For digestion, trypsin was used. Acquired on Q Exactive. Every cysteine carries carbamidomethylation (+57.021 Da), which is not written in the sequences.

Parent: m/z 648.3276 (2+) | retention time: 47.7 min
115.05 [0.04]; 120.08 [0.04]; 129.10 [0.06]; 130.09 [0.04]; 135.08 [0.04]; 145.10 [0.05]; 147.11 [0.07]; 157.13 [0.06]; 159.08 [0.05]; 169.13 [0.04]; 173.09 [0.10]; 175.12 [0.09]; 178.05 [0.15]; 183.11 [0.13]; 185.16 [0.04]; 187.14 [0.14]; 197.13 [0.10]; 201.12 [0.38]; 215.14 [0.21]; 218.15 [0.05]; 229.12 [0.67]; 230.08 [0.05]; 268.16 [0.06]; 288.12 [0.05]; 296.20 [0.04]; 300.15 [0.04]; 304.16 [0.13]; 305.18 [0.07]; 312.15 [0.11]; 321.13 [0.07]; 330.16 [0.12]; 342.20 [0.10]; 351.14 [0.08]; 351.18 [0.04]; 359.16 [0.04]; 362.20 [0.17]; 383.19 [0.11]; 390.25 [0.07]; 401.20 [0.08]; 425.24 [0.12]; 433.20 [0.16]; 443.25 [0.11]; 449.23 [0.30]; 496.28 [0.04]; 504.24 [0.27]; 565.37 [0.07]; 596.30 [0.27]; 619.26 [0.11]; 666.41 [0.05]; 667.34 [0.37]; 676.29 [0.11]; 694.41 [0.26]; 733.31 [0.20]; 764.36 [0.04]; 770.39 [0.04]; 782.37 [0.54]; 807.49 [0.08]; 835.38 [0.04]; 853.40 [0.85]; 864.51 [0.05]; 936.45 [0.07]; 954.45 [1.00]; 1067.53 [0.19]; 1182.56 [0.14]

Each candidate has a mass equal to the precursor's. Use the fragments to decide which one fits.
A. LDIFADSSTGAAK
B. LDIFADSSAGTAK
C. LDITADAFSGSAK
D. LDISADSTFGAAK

Best fit: C

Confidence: firm, 99%
Fragment matches: 954.45 -> y10, 853.40 -> y9, 229.12 -> b2, 782.37 -> y8, 201.12 -> a2, 667.34 -> y7, 449.23 -> y5, 596.30 -> y6, 215.14 -> IT internal, 1067.53 -> y11, 362.20 -> y4, 187.14 -> IT-CO internal, 1182.56 -> y12, 425.24 -> b4-H2O, 330.16 -> DIT internal, 443.25 -> b4, 312.15 -> DIT-H2O internal, 173.09 -> TA internal, 342.20 -> b3, 197.13 -> IT-H2O internal, 401.20 -> DITA internal, 305.18 -> y3, 147.11 -> y1, 129.10 -> y1-H2O, 288.12 -> TAD internal, 145.10 -> TA-CO internal, 218.15 -> y2, 159.08 -> SA internal, 359.16 -> TADA internal, 496.28 -> b5-H2O, 120.08 -> imm F, 130.09 -> y1-NH3, 764.36 -> y8-H2O